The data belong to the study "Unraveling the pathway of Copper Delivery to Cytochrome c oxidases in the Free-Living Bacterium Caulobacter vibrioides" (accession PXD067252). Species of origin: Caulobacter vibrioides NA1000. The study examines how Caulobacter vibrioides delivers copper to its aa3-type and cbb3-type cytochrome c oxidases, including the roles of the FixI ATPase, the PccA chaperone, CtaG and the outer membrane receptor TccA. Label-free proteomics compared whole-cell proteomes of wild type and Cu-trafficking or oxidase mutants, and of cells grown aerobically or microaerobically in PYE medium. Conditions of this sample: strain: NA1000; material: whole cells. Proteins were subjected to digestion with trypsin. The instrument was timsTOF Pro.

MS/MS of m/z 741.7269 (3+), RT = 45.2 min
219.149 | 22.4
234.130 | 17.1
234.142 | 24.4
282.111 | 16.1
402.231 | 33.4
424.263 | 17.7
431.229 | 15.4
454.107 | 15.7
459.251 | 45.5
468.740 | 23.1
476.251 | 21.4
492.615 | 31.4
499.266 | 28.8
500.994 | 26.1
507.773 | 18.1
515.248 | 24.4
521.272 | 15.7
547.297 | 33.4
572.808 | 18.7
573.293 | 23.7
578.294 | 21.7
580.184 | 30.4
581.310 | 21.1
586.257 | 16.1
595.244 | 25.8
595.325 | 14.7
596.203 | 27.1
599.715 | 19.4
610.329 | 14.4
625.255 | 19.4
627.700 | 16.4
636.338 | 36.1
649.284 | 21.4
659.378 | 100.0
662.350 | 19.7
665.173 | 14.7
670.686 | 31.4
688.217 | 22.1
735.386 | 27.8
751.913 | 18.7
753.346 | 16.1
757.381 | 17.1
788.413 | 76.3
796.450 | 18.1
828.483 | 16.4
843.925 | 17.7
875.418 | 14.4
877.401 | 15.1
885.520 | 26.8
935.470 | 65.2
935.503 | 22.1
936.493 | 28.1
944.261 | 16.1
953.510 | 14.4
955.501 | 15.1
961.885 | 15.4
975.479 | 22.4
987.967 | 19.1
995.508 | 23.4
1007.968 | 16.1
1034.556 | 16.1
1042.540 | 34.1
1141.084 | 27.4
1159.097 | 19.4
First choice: AKPVDTTLESFVFEISGAPSK, 0.90
Modified residues: none
Chemical formula: C101H159N23O33
Calculated monoisotopic mass: 2222.1471 Da
Precursor mass error: +5.3 ppm
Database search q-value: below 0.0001
Measured neutral mass: 2222.159 Da
Residues the ladder does not order: A1-E9, I15-S16, A18-P19, S20-K21
Fragment ions: 234.14: y2 | 402.23: y4 | 459.25: y5 | 636.34: b12-17^2 | 659.38: y7 | 788.41: y8 | 935.47: y9 | 955.50: b9 | 995.51: b19^2 | 1034.56: y10 | 1042.54: b10